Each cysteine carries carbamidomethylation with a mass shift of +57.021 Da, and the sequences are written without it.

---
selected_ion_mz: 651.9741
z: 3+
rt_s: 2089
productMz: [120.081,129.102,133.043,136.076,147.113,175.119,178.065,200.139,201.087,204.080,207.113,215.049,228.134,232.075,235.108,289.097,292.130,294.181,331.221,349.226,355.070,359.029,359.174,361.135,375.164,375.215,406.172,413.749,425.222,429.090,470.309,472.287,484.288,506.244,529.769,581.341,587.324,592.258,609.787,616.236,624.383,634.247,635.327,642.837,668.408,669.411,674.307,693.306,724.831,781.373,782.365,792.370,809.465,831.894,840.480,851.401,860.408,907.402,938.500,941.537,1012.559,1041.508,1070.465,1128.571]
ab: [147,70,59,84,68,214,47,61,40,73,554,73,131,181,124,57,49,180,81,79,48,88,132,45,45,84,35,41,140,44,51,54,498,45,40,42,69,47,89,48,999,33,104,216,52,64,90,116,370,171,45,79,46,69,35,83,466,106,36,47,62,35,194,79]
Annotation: y1 175.119, y2 331.221, y9++ 529.769, y10++ 609.787, y11++ 674.307, y12++ 724.831, y13++ 781.373, y14++ 831.894, y15++ 860.408, b2 235.108, b3 292.130, y9-NH3 1041.508, y15-H2O++ 851.401, b4-H2O 375.164, a2 207.113, imm F 120.081, imm C(cam) 133.043
Proposed peptide: SFGTITECPNQVSSDRR
Match confidence: confident, 99%
Calculated mass: 1952.9010 Da
Intensity explained: 35%
Cleavages seen: 9 of 16
From protein: Ig-like domain-containing protein (LOC127359606, A0A8P4FVP1)
Location: 188-204
Precursor neutral mass: 1952.900 Da
Residues the ladder does not order: S1-F2, P9-D15
Probably mixed in: ACYDVTGCPMK [z=2] - y1 147.113, b2 232.075, y5 592.258, y6 693.306, y7 792.370, y8 907.402, y9 1070.465

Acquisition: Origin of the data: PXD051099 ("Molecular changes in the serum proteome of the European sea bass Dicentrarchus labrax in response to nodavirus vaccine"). The sample comes from Dicentrarchus labrax. The protein sample was treated with trypsin for digestion. The mass spectrometer was Orbitrap Exploris 480.